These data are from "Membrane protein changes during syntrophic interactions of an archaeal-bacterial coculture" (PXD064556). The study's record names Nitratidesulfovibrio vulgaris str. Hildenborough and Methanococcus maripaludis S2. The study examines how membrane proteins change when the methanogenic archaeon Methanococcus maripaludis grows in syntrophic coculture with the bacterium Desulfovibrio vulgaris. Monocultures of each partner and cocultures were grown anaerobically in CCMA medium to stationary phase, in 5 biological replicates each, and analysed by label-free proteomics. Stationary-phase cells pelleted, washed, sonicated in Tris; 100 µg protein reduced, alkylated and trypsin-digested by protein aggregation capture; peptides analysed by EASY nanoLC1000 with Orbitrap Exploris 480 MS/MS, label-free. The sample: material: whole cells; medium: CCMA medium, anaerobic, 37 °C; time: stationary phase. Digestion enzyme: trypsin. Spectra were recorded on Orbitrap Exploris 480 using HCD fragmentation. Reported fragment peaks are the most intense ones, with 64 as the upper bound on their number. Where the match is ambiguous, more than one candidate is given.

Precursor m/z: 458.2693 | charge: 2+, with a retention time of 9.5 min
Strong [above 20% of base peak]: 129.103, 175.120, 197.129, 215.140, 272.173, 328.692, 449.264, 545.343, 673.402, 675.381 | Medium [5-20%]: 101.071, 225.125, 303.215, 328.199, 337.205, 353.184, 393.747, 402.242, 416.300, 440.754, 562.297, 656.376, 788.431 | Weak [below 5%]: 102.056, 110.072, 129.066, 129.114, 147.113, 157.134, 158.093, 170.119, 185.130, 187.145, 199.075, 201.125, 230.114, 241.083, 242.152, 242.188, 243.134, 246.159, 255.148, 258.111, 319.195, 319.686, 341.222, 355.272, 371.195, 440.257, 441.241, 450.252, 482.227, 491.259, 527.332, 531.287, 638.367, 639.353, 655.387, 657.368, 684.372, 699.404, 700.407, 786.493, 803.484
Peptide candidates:
  EIQELKR [near certain, 99%]
PTMs: none
Explained intensity: 56%
Cleavages seen: 6 of 6
Protein match: Ribosome maturation protein SDO1 (MMP0250, Q6M0M0)
Protein's organism: Methanococcus maripaludis
Neutral mass: 914.524 Da
Order not fixed by the main ion series: none
Identified fragments:
m/z 101.07: immonium Q
m/z 102.06: a1
m/z 129.11: immonium R
m/z 158.09: y1-NH3
m/z 175.12: y1
m/z 215.14: a2
m/z 225.13: b2-H2O
m/z 230.11: int(QE-CO)
m/z 242.15: int(IQ)
m/z 242.19: int(LK)
m/z 243.13: b2
m/z 258.11: int(QE)
m/z 303.22: y2
m/z 328.20: y5-H2O++
m/z 328.69: y5-NH3++
m/z 337.21: y5++
m/z 353.18: b3-H2O
m/z 371.20: b3
m/z 393.75: y6++
m/z 416.30: y3
m/z 449.26: p-H2O++
m/z 482.23: b4-H2O
m/z 527.33: y4-H2O
m/z 545.34: y4
m/z 655.39: y5-H2O
m/z 656.38: y5-NH3
m/z 673.40: y5
m/z 786.49: y6